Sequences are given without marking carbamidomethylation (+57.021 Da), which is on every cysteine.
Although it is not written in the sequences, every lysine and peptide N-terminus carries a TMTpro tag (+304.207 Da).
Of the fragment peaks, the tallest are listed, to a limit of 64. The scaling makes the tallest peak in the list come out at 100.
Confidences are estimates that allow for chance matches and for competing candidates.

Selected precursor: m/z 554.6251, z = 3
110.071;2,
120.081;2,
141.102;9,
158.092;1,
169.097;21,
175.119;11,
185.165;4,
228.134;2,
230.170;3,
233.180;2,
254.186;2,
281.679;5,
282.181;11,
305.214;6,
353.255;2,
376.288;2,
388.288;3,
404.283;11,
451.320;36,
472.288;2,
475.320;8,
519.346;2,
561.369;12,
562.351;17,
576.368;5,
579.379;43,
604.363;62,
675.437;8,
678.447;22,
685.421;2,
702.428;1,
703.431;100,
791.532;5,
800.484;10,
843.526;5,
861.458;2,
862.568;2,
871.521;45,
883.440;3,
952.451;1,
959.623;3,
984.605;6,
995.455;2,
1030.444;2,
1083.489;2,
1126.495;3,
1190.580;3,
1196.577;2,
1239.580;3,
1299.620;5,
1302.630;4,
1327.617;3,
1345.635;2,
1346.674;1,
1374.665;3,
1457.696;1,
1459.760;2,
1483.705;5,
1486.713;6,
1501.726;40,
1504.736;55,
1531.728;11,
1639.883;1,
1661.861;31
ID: TIMEQFNPSLR plus a sodium ion in place of a proton (+21.982 Da), site not determined
Confidence: 25%
Precursor neutral mass: 1660.853 Da
Ions assigned:
110.071;2 = ?,
120.081;2 = imm F,
141.102;9 = ?,
158.092;1 = y1-NH3,
169.097;21 = ?,
175.119;11 = y1,
185.165;4 = ?,
228.134;2 = y4-NH3^2+,
230.170;3 = ?,
233.180;2 = ?,
254.186;2 = ?,
281.679;5 = ?,
282.181;11 = ?,
305.214;6 = intact tag,
353.255;2 = ?,
376.288;2 = ?,
388.288;3 = ?,
404.283;11 = ?,
451.320;36 = ?,
472.288;2 = y4,
475.320;8 = ?,
519.346;2 = b2,
561.369;12 = ?,
562.351;17 = ?,
576.368;5 = ?,
579.379;43 = ?,
604.363;62 = ?,
675.437;8 = ?,
678.447;22 = ?,
685.421;2 = ?,
702.428;1 = ?,
703.431;100 = ?,
791.532;5 = ?,
800.484;10 = ?,
843.526;5 = ?,
861.458;2 = y7,
862.568;2 = ?,
871.521;45 = ?,
883.440;3 = ?,
952.451;1 = ?,
959.623;3 = ?,
984.605;6 = ?,
995.455;2 = y8-NH3,
1030.444;2 = ?,
1083.489;2 = ?,
1126.495;3 = y9-NH3,
1190.580;3 = b7,
1196.577;2 = ?,
1239.580;3 = y10-NH3,
1299.620;5 = ?,
1302.630;4 = ?,
1327.617;3 = ?,
1345.635;2 = ?,
1346.674;1 = a9,
1374.665;3 = b9,
1457.696;1 = ?,
1459.760;2 = ?,
1483.705;5 = ?,
1486.713;6 = ?,
1501.726;40 = ?,
1504.736;55 = ?,
1531.728;11 = ?,
1639.883;1 = ?,
1661.861;31 = p

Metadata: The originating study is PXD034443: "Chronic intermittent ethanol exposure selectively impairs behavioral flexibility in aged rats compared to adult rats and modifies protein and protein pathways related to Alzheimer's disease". The specimen is from Rattus norvegicus. Enzyme: trypsin. Mass spectrometer used: Q Exactive HF.